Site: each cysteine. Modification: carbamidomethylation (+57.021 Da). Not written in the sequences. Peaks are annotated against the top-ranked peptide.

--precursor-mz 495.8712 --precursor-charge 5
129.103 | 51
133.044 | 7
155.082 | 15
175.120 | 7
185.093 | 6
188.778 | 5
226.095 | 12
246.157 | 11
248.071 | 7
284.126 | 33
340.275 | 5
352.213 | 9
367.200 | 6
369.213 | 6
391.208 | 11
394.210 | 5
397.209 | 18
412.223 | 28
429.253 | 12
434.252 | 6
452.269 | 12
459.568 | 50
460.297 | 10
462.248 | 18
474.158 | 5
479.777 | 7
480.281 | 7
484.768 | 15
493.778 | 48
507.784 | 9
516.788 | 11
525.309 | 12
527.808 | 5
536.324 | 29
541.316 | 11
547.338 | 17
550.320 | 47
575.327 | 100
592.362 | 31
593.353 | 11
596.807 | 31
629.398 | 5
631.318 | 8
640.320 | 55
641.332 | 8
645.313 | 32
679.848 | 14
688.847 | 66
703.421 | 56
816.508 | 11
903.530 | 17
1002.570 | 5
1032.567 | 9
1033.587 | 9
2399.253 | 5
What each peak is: 175.12 y1 +R; 246.16 y2 +A; 816.51 y7; 903.53 y8 +S; 452.27 y8++; 1032.57 y9 +E; 516.79 y9++; 596.81 y10++ +C; 640.32 y11++ +S; 688.85 y12++ +P; 459.57 y12+++; 391.21 b3 +RYA; 462.25 b4 +A; 575.33 b5 +L; 703.42 b6 +K; 352.21 b6++; 429.25 b8++ +PG; 493.78 b9++ +E; 550.32 b10++ +L; 507.78 y9-H2O++; 631.32 y11-H2O++; 679.85 y12-H2O++; 484.77 b9-H2O++; 541.32 b10-H2O++; 434.25 a4; 547.34 a5; 155.08 PG internal; 185.09 PS internal; 248.07 SC internal; 284.13 PGE internal; 397.21 PGEL internal; 412.22 KPGE internal; 133.04 imm. C(cam)
First choice: RYAALKPGELPSCESLKDTIAR (prob. 99%)
Calculated monoisotopic mass: 2474.2951 Da; Precursor mass error: +9.9 ppm; Bonds covered: 14 of 21; Source protein: Phosphoglycerate mutase (PGAM2, A0A6J0UGJ9); Position in protein: 141-162; Taxon: Pogona vitticeps; Measured neutral mass: 2474.320 Da; Residues whose order the peaks leave open: R1-A3, P7-G8, L16-I20

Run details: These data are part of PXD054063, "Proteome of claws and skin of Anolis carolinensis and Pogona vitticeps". The study's record names Anolis carolinensis and Pogona vitticeps. Conditions of this sample: material: back skin. Proteolytic enzyme: trypsin. These are HCD spectra acquired on Orbitrap Exploris 480.